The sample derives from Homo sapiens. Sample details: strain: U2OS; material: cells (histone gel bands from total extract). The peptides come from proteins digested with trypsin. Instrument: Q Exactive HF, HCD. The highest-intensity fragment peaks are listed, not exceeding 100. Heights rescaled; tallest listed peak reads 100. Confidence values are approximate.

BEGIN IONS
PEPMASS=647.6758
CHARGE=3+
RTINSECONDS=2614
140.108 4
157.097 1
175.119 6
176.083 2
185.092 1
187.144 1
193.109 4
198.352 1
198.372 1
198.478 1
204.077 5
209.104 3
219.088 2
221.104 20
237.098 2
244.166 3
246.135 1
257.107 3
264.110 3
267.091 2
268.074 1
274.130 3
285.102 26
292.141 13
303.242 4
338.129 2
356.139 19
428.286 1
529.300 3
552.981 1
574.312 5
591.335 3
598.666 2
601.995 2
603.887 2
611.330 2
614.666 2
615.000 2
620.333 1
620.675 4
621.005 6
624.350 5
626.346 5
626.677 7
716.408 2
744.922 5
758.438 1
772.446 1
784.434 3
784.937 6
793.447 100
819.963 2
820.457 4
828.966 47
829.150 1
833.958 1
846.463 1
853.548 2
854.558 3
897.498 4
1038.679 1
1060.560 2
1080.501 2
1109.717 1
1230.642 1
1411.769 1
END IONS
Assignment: M(+15.99)HAPGK(+56.03)GLSQSALPYRR
ID confidence: 90%
Modified residues: oxidation on M1 and propionylation on K6 | Monoisotopic mass: 1940.0051 Da | Precursor mass error: +0.3 ppm | Cleavages seen: 8 of 16 | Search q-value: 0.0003 | From protein: Small ribosomal subunit protein uS15 (RPS13, P62277) | Residues: 4-20 | Precursor neutral mass: 1940.006 Da
Peak labels: 175.119 y1 +R, 591.335 y4 +PYR, 624.350 y11++, 716.408 y12++ +K(+56.03), 744.922 y13++ +G, 793.447 y14++ +P, 529.300 y14+++, 828.966 y15++ +A, 552.981 y15+++, 897.498 y16++ +H, 598.666 y16+++, 285.102 b2 +M(+15.99)H, 356.139 b3 +A, 574.312 y4-NH3, 758.438 y6-NH3, 1060.560 y9-NH3, 784.434 y14-H2O++, 784.937 y14-NH3++, 819.963 y15-H2O++, 820.457 y15-NH3++, 221.104 b2-CH4SO, 267.091 b2-H2O, 292.141 b3-CH4SO, 338.129 b3-H2O, 257.107 a2, 626.346 parent-CH4SO+++, 209.104 int(HA), 626.677 parent-CH4SO+++ 13C